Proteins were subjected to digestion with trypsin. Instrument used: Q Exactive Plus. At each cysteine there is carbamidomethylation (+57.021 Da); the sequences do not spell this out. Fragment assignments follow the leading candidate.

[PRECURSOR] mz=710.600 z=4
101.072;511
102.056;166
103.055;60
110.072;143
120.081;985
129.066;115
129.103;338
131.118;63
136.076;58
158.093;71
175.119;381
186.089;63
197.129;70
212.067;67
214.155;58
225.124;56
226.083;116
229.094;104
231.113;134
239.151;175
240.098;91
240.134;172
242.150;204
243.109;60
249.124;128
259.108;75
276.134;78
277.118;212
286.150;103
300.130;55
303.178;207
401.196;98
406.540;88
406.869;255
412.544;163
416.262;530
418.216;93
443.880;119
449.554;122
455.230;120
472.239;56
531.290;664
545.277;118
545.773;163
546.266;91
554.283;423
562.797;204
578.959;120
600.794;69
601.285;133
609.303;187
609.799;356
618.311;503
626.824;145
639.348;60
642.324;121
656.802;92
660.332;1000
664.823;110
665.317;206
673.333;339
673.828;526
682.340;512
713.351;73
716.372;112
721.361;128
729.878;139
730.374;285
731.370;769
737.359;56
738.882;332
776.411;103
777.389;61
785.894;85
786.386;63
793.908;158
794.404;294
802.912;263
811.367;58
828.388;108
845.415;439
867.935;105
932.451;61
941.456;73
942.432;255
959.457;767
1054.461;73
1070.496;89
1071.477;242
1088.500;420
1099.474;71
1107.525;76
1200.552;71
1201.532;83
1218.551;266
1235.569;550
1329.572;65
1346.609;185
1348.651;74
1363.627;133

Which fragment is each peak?
175.12 = y1 +R, 303.18 = y2 +Q, 416.26 = y3 +L, 531.29 = y4 +D, 660.33 = y5 +E, 731.37 = y6 +A, 845.42 = y7 +N, 959.46 = y8 +N, 1088.50 = y9 +E, 1235.57 = y10 +F, 1363.63 = y11 +Q, 554.28 = b10^2+, 618.31 = b11^2+ +Q, 412.54 = b11^3+, 682.34 = b12^2+ +Q, 455.23 = b12^3+, 738.88 = b13^2+ +L, 802.91 = b14^2+ +Q, 158.09 = y1-NH3, 286.15 = y2-NH3, 642.32 = y5-H2O, 828.39 = y7-NH3, 942.43 = y8-NH3, 1070.50 = y9-H2O, 1071.48 = y9-NH3, 1218.55 = y10-NH3, 1346.61 = y11-NH3, 239.15 = b2-H2O, 240.13 = b2-NH3, 639.35 = b6-NH3, 776.41 = b7-NH3, 545.28 = b10-H2O^2+, 545.77 = b10-NH3^2+, 609.30 = b11-H2O^2+, 609.80 = b11-NH3^2+, 673.33 = b12-H2O^2+, 673.83 = b12-NH3^2+, 729.88 = b13-H2O^2+, 730.37 = b13-NH3^2+, 793.91 = b14-H2O^2+, 794.40 = b14-NH3^2+, 867.94 = b15-NH3^2+, 932.45 = b16-NH3^2+, 101.07 = a1, 186.09 = int. AN, 214.16 = int. QL-CO, 229.09 = int. NN, 242.15 = int. QL, 243.11 = int. NQ, 249.12 = int. FE-CO, 259.11 = int. FE-H2O, 276.13 = int. QF, 277.12 = int. FE, 300.13 = int. NNA, 102.06 = E immonium, 110.07 = H immonium, 120.08 = F immonium

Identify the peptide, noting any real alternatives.
- QKGTQLHEANQQLQFENNAEDLQR (high, 99%)

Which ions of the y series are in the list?
y1, y2, y3, y4, y5, y6, y7, y8, y9, y10 and y11.

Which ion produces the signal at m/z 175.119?
At m/z 175.119 the ion is y1, which denotes the last residue (R), charge 1+.

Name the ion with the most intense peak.
Ion: y5. m/z: 660.332. Corresponds to the last 5 residues (EDLQR), charge 1+.